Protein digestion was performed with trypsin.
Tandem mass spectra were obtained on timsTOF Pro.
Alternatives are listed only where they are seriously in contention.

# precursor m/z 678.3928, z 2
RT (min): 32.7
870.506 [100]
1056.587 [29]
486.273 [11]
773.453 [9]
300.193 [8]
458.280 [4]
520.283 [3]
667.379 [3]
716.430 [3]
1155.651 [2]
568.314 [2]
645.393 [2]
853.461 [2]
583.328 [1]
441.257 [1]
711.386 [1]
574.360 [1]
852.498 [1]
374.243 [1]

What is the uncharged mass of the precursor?
1354.771 Da = 2 × (m/z − 1.00728).

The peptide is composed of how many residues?
Peptide length = 14 residues.

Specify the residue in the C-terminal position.
Lysine [K].

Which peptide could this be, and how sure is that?
SLVWPGAASIAVGK - 99%

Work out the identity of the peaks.
b3 = 300.193, y4 = 374.243, a4 = 458.280, b4 = 486.273, y11-NH3^2 = 520.283, y6 = 574.360, b5 = 583.328, y7 = 645.393, b7 = 711.386, y8 = 716.430, y9 = 773.453, y10-H2O = 852.498, y10 = 870.506, y11 = 1056.587, y12 = 1155.651

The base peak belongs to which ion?
What appears at m/z 870.506 is y10, namely the last 10 residues (PGAASIAVGK), charge 1+.

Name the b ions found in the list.
b3, b4, b5 and b7.